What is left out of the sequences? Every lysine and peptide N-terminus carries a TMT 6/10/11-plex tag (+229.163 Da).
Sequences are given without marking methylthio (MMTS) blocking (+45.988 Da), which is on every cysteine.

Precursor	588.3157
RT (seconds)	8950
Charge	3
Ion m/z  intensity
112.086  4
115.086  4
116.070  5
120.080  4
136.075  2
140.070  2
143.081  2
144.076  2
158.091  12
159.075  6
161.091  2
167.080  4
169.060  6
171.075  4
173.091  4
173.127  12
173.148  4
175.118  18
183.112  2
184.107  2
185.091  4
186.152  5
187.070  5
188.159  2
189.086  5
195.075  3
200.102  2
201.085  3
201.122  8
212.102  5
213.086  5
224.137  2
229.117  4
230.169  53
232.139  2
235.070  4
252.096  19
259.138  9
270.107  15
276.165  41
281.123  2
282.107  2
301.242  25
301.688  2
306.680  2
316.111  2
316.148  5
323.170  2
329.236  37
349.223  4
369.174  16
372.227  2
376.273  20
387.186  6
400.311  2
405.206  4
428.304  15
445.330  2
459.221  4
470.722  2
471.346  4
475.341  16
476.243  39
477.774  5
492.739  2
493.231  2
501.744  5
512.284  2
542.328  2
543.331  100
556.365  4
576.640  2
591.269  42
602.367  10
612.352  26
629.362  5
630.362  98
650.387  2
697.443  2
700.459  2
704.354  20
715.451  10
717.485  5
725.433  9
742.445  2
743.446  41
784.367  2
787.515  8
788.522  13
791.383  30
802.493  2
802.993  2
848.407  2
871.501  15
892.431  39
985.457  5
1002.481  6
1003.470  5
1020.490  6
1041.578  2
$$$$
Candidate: VVDSLQTSLDAETR [confident, 99%]
Modifications: only the fixed ones
Molecular formula: C71[13C]4H128N19[15N]O28
Matched intensity: 76%
Cleavages seen: 13 of 13
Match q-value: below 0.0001
Neutral mass: 1761.925 Da
Labelled peaks: 175.118 = y1, 276.165 = y2, 405.206 = y3, 476.243 = y4, 591.269 = y5, 704.354 = y6, 791.383 = y7, 892.431 = y8, 1020.490 = y9, 329.236 = b1, 428.304 = b2, 543.331 = b3, 630.362 = b4, 743.446 = b5, 871.501 = b6, 158.091 = y1-NH3, 259.138 = y2-NH3, 459.221 = y4-NH3, 1002.481 = y9-H2O, 1003.470 = y9-NH3, 501.744 = y9-H2O++, 612.352 = b4-H2O, 725.433 = b5-H2O, 1041.578 = b8-H2O, 301.242 = a1, 400.311 = a2, 602.367 = a4, 715.451 = a5, 159.075 = int DA-CO, 161.091 = int TS-CO, 171.075 = int TS-H2O, 173.091 = int AE-CO, 173.127 = int SL-CO, 183.112 = int SL-H2O, 187.070 = int DA, 189.086 = int TS, 201.085 = int AE, 201.122 = int SL, 229.117 = int LD, 316.111 = int DAE, 316.148 = int DSL, 387.186 = int SLDA, 112.086 = imm. R-NH3, 230.169 = whole tag

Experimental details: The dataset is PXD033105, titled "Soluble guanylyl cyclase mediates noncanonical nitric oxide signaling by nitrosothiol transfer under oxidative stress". Organisms in this study: Mus musculus and Rattus norvegicus. Proteins were cut into peptides with trypsin. MS/MS acquired on Q Exactive HF.